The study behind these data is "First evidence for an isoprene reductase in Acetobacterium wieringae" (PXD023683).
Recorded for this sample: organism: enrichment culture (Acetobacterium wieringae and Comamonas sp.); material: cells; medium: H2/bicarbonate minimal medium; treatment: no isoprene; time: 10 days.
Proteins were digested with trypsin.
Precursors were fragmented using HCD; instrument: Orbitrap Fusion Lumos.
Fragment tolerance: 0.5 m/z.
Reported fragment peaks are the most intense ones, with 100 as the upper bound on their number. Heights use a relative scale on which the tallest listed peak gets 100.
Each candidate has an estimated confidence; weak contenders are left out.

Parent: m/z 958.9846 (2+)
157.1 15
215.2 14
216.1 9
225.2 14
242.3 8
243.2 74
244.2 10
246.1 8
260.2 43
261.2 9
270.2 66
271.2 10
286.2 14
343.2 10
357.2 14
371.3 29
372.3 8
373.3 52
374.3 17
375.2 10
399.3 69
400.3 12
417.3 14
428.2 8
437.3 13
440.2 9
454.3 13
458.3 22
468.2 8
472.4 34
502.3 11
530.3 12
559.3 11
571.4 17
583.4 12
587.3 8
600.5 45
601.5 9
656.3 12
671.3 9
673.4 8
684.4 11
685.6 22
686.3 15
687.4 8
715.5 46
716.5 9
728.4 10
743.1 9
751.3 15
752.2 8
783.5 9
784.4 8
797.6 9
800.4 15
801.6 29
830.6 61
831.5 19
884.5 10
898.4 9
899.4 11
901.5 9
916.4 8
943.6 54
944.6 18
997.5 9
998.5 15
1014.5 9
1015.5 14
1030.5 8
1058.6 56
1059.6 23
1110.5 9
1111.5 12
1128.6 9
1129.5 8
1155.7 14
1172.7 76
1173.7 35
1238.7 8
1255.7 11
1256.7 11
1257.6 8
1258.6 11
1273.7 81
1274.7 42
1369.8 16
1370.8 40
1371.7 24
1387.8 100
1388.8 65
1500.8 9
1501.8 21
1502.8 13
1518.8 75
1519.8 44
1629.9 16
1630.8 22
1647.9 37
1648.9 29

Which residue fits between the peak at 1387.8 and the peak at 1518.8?
With a residue mass of 131.0, methionine (M) matches the gap of 131.0.

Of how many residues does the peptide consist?
17 residues in total.

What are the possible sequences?
GVIEMNTNDLDDQVLLK [confident, 99%]

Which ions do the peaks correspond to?
b2: 157.1
a3 or y2-H2O: 242.3
y2: 260.2
b3: 270.2
a4: 371.3
y3: 373.3
y3 isotope: 374.3
b4: 399.3
b4 isotope: 400.3
y4: 472.4
a5: 502.3
b5: 530.3
y5-NH3: 583.4
y10²⁺: 587.3
y5: 600.5
y5 isotope: 601.5
y6: 715.5
y6 isotope: 716.5
b7-NH3: 728.4
y7: 830.6
y7 isotope: 831.5
y8: 943.6
y8 isotope: 944.6
y9: 1058.6
y9 isotope: 1059.6
y10-NH3: 1155.7
y10: 1172.7
y10 isotope: 1173.7
y11-H2O: 1255.7
y11-NH3: 1256.7
y11-NH3 isotope: 1257.6
y11: 1273.7
y11 isotope: 1274.7
y12-NH3: 1370.8
y12-NH3 isotope: 1371.7
y12: 1387.8
y12 isotope: 1388.8
y13-H2O: 1500.8
y13-NH3: 1501.8
y13-NH3 isotope: 1502.8
y13: 1518.8
y13 isotope: 1519.8
y14-H2O or a15: 1629.9
y14-NH3: 1630.8
y14: 1647.9
y14 isotope: 1648.9

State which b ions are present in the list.
b2, b3, b4 and b5.

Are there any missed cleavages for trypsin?
It has none.

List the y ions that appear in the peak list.
y2, y3, y4, y5, y6, y7, y8, y9, y10, y11, y12, y13 and y14.

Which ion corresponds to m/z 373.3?
That's y3 at m/z 373.3, in other words the last 3 residues (LLK), charge 1+.